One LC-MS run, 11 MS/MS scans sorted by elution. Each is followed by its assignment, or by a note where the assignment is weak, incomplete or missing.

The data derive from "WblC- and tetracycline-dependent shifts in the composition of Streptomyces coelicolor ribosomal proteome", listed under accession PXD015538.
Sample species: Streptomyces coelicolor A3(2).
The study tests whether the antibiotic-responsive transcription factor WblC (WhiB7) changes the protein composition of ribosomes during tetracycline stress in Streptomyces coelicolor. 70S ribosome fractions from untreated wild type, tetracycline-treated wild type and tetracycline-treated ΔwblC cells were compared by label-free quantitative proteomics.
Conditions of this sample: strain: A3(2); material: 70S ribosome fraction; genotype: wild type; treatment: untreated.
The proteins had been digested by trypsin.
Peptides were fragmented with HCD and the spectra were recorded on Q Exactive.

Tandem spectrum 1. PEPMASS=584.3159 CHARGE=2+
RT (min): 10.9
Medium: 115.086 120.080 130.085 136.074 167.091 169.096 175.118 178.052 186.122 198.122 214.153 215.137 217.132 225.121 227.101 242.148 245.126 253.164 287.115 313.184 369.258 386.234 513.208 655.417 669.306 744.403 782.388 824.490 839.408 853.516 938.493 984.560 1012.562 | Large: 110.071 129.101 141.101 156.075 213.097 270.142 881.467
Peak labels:
110.071	imm H
156.075	y1
227.101	internal PE
270.142	b2-17
287.115	y2
369.258	internal VLR
386.234	b3
513.208	y4
655.417	b5
669.306	y5
782.388	y6
881.467	y7
984.560	a8
1012.562	b8
Candidate: TK[Carbamidomethyl]VLRPEMH
Est. probability: 0.35
Alternative assignments: [Carbamidomethyl]-TKVLRPEMH (0.35); other (0.30)
Observed mass: 1166.617 Da

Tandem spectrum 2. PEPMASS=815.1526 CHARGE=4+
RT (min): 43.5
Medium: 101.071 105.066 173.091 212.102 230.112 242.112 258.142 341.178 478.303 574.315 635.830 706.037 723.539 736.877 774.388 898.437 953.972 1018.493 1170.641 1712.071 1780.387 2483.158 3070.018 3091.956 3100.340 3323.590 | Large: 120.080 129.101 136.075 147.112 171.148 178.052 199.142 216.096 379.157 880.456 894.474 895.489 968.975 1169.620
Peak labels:
101.071	imm Q
120.080	imm F
129.101	y1-18
136.075	imm Y
147.112	y1
171.148	a2
199.142	b2
258.142	y2-18
341.178	internal PDK
379.157	internal SQY
574.315	y5
774.388	y7
953.972	y19(2+)
1018.493	y20(2+)
Candidate: VVSQYLTQTAEEGGFSSPDKGKTAAEGQIEK via the M+2 peak
Est. probability: 0.60
Alternative assignments: other (0.40)
Observed mass: 3256.581 Da (M+2 peak)

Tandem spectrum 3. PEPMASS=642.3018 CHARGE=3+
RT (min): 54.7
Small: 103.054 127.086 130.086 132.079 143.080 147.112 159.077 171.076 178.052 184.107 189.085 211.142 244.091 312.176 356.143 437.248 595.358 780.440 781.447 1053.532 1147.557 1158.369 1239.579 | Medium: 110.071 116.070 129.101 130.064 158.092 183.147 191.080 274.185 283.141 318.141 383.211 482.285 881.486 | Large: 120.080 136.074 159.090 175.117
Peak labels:
110.071	imm H
120.080	imm F
136.074	imm Y
158.092	y1-17
159.090	imm W
171.076	b2-18
175.117	y1
189.085	b2
244.091	internal ADG
312.176	y2
318.141	b3-18
383.211	y3
595.358	y5
780.440	y7
781.447	y7 13C
881.486	y8
1053.532	y10
Candidate: STFYWADGDTGQIVAHR via the M+1 peak
Est. probability: 0.99
Mods: none; Molecular formula: C86H122N24O27; Monoisotopic mass: 1922.8911 Da; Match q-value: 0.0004; Protein's organism: Streptomyces coelicolor; Observed mass: 1923.884 Da (M+1 peak)

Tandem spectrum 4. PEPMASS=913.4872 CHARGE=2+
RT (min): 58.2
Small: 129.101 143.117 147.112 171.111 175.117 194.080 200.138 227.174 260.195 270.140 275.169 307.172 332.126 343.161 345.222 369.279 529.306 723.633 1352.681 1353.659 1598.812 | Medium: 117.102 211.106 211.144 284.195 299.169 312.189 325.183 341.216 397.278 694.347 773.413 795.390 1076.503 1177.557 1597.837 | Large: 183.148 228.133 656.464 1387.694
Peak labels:
143.117	internal IG-28
171.111	internal IG
175.117	y1
183.148	internal PI-28
200.138	a2
211.106	b2-17
211.144	internal PI
228.133	b2
307.172	b3-18
312.189	internal PIT
325.183	b3
345.222	y3
694.347	y13(2+)
773.413	y7
1076.503	y10
1177.557	y11
1387.694	y13
1597.837	y15
Candidate: VQPIPITSTDEIGEVAR via the M+1 peak
Est. probability: 0.99
Mods: none; Molecular formula: C79H133N21O28; Monoisotopic mass: 1823.9629 Da; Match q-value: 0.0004; Protein's organism: Streptomyces coelicolor; Observed mass: 1824.960 Da (M+1 peak)

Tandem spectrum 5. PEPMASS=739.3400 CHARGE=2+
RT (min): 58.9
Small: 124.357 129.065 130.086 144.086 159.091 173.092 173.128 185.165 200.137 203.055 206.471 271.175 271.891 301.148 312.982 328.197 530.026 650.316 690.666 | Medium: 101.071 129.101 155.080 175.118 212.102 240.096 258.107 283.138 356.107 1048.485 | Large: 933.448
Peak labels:
101.071	imm Q
155.080	b2-18
159.091	imm W
173.092	b2
175.118	y1
240.096	internal QE-18
258.107	internal QE
283.138	b3-18
301.148	b3
650.316	y5
933.448	y7
1048.485	y8
Candidate: ATQEDPWQ[Deamidated]QFAR
Est. probability: 0.45
Alternative assignments: ATQEDPWQQ[Deamidated]FAR (0.40); other (0.15)
Protein's organism: Streptomyces coelicolor; Observed mass: 1476.665 Da

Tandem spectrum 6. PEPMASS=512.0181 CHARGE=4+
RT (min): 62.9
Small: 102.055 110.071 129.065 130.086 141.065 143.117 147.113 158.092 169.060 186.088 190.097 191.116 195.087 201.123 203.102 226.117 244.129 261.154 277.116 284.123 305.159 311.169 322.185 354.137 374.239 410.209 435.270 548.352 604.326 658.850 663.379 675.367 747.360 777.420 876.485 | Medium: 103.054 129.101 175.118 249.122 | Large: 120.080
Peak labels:
102.055	imm E
110.071	imm H
120.080	imm F
158.092	y1-17
175.118	y1
186.088	internal GQ
195.087	internal GH
244.129	internal DK
249.122	a2
277.116	b2
305.159	y2-17
322.185	y2
374.239	internal LLF
435.270	y3
548.352	y4
663.379	y5
777.420	y6
876.485	y7
Candidate: FEGQGLDKGHVVNDLLFR via the M+1 peak
Est. probability: 0.90
Mods: none; Molecular formula: C92H142N26O27; Monoisotopic mass: 2043.0538 Da; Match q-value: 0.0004; Protein's organism: Streptomyces coelicolor; Observed mass: 2044.043 Da (M+1 peak)

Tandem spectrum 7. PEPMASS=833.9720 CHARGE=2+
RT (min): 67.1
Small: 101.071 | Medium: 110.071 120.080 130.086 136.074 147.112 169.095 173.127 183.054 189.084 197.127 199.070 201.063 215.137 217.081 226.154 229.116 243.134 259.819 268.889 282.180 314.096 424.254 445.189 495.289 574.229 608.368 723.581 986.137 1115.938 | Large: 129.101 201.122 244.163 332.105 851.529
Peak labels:
129.101	y1-18
130.086	y1-17
147.112	y1
169.095	internal PA
189.084	a2
199.070	b2-18
201.122	internal DL-28
215.137	internal LE-28
217.081	b2
226.154	y2-18
229.116	internal DL
243.134	internal LE
244.163	y2
282.180	internal PAL
314.096	b3-18
332.105	b3
424.254	internal PALAA
445.189	b4
495.289	internal PALAAA
574.229	b5
851.529	y9
Candidate: DTDLELKPALAAALPK via the M+1 peak
Est. probability: 0.90
Mods: none; Molecular formula: C75H128N18O24; Monoisotopic mass: 1664.9349 Da; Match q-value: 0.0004; Protein's organism: Streptomyces coelicolor; Observed mass: 1665.929 Da (M+1 peak)

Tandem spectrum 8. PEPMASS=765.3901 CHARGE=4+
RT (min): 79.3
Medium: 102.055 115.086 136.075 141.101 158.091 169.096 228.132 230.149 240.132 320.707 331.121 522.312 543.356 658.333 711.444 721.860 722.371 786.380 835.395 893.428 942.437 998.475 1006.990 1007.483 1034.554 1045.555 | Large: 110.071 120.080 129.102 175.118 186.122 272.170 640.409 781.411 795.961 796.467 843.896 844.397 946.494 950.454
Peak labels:
102.055	imm E
110.071	imm H
120.080	imm F
136.075	imm Y
158.091	y1-17
169.096	b2-17
175.118	y1
186.122	b2
228.132	internal LN
522.312	y4
721.860	y11(2+)
786.380	y12(2+)
835.395	y13-17(2+)
843.896	y13(2+)
844.397	y13(2+) 13C
893.428	y14(2+)
946.494	b9
950.454	y15(2+)
998.475	y16-17(2+)
1006.990	y16(2+)
1007.483	y16(2+) 13C
1045.555	b10
Candidate: GKVFNTLGEVLNVDEQYTGERWPIHR via the M+1 peak
Est. probability: 0.90
Mods: none; Molecular formula: C137H209N39O41; Monoisotopic mass: 3056.5468 Da; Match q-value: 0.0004; Protein's organism: Streptomyces coelicolor; Observed mass: 3057.531 Da (M+1 peak)

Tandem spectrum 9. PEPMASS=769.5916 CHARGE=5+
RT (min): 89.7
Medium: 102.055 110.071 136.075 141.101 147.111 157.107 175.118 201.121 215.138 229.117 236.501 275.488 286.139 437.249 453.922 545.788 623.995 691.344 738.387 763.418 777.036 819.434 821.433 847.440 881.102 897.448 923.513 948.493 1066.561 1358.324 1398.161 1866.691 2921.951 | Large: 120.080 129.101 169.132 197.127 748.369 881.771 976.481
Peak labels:
102.055	imm E
110.071	imm H
120.080	imm F
136.075	imm Y
157.107	y1-18
175.118	y1
286.139	internal GVE
437.249	y3
691.344	b6
748.369	b7
847.440	b8
881.102	y22(3+)
976.481	b9
Candidate: RQTSFAGVEILPVVEQTDHIEIDESELRVDVYR via the M+1 peak
Est. probability: 0.55
Alternative assignments: RQTSFAGVEILPVVEQ[Deamidated]TDHIEIDESELRVDVYR (0.05); other (0.40)
Observed mass: 3842.922 Da (M+1 peak)

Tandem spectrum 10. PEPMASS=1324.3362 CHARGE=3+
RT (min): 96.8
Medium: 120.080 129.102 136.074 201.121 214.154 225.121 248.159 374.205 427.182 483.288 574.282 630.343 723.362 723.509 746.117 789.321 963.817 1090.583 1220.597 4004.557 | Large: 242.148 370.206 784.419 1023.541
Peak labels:
129.102	y1-18
136.074	imm Y
201.121	internal IS
214.154	a2
225.121	b2-17
242.148	b2
248.159	y2
370.206	b3
374.205	internal PIY
483.288	b4
574.282	y4
784.419	y6
1023.541	y9
Candidate: IQQITDTAEATKAWAELNEYISKEVNPAAPIYYTK via the M+1 peak
Est. probability: 0.55
Alternative assignments: other (0.45)
Observed mass: 3969.987 Da (M+1 peak)

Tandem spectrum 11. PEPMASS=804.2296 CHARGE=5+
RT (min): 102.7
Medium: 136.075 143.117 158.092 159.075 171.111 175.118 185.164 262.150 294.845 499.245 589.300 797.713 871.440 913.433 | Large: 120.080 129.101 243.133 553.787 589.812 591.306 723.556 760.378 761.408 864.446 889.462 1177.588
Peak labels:
143.117	internal GL-28
158.092	a2
159.075	internal AS
171.111	internal GL
175.118	y1
243.133	internal LE
262.150	y2
553.787	b10(2+)
589.300	b11(2+)
591.306	y5
761.408	y7
864.446	b8
871.440	y8-18
889.462	y8
1177.588	b11
Candidate: QGLHIDSLLEAVVLTADASLDLRANPVQDAQGISIESR via the M+2 peak
Est. probability: 0.50
Alternative assignments: QGLHIDSLLEAVVLTADASLDLRAN[Deamidated]PVQDAQGISIESR via the M+1 peak (0.05); other (0.45)
Observed mass: 4016.112 Da (M+2 peak)